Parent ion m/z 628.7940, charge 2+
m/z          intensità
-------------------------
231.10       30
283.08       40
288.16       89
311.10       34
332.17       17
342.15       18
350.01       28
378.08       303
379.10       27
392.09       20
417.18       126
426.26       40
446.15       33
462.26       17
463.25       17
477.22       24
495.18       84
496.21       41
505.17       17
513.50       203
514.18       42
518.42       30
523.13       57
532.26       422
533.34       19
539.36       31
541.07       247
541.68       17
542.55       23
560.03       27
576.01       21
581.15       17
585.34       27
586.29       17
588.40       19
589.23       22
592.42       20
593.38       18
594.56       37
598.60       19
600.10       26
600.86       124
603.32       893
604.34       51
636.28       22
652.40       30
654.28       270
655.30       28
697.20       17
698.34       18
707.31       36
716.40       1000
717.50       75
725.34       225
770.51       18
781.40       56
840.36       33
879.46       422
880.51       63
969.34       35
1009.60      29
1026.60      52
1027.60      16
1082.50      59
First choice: DDFYLADELR
Assignment confidence: confident, 99%
Calculated monoisotopic mass: 1255.5721 Da; Mass error: +1.1 ppm; Intensity explained: 78%; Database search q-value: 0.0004; Neutral mass: 1255.573 Da; Specificity: one end was not made by the enzyme; Residues the ladder does not order: none
Interpreted peaks: b2 = 231.10 | y2 = 288.16 | b3 = 378.08 | b3 M+1 = 379.10 | y3 = 417.18 | b4-H2O = 523.13 | y4 = 532.26 | y4 M+1 = 533.34 | b4 = 541.07 | y5-H2O = 585.34 | y5 = 603.32 | y5 M+1 = 604.34 | b5-H2O = 636.28 | b5 = 654.28 | b5 M+1 = 655.30 | b6-H2O = 707.31 | y6 = 716.40 | y6 M+1 = 717.50 | b6 = 725.34 | b7 = 840.36 | y7 = 879.46 | y7 M+1 = 880.51 | b8 = 969.34 | y8-NH3 = 1009.60 | y8 = 1026.60 | y8 M+1 = 1027.60 | b9 = 1082.50

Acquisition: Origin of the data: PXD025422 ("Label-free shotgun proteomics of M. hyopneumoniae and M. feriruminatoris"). The study covers Mesomycoplasma hyopneumoniae 232 and Mycoplasma feriruminatoris. Proteolysis: trypsin. The fragmentation method was CID, and the measurements were made on LTQ Orbitrap Velos. MS2 resolution: low (0.5 m/z tolerance).